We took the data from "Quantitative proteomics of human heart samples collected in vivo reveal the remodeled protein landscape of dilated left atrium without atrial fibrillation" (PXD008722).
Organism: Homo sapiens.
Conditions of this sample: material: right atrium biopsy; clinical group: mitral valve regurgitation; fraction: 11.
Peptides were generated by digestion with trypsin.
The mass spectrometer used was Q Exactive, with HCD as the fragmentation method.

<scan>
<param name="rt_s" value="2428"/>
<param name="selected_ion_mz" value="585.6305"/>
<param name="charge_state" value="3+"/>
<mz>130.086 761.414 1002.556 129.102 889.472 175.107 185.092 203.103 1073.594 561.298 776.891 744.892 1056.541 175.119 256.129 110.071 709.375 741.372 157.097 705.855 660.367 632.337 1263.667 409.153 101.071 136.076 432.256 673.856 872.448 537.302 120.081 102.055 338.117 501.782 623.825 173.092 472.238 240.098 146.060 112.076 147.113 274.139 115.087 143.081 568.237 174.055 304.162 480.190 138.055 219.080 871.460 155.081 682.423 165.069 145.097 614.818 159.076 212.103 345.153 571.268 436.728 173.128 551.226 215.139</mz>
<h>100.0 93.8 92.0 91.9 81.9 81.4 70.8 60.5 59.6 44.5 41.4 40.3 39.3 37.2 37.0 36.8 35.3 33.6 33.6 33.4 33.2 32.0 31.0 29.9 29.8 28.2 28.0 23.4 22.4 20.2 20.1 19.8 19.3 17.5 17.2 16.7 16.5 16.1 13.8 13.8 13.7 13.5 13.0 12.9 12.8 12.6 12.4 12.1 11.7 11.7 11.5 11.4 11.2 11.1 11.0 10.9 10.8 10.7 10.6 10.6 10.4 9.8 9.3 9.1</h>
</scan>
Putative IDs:
#1 TTAAM[+15.9949]W[+3.9949]ALQTVEKER [highly likely]
Modified residues: oxidation on M5 and oxidation to kynurenine on W6
Formula: C74H123N21O26S
Monoisotopic mass: 1753.8669 Da
Precursor mass error: +1.6 ppm
Protein match: Transmembrane protein 205 (TMEM205, Q6UW68)
Protein's organism: Homo sapiens
Residues whose order the peaks leave open: none
Marked peaks: 175.119 [y1+], 304.162 [y2+], 432.256 [y3+], 561.298 [y4+], 660.367 [y5+], 761.414 [y6+], 889.472 [y7+], 1002.556 [y8+], 501.782 [y8++], 1073.594 [y9+], 537.302 [y9++], 1263.667 [y10+], 632.337 [y10++], 705.855 [y11++], 741.372 [y12++], 776.891 [y13++], 203.103 [b2+], 274.139 [b3+], 871.460 [y7-H2O+], 872.448 [y7-NH3+], 436.728 [y7-NH3++], 623.825 [y10-NH3++], 673.856 [y11-CH4SO++], 709.375 [y12-CH4SO++], 744.892 [y13-CH4SO++], 185.092 [b2-H2O+], 256.129 [b3-H2O+], 175.107 [a2+], 115.087 [int AA-CO], 143.081 [int AA], 145.097 [int TA-CO], 155.081 [int TA-H2O], 173.092 [int TA], 219.080 [int AM[+15.9949]], 338.117 [int M[+15.9949]W[+3.9949]], 409.153 [int AM[+15.9949]W[+3.9949]], 480.190 [int AAM[+15.9949]W[+3.9949]], 101.071 [immonium Q], 102.055 [immonium E]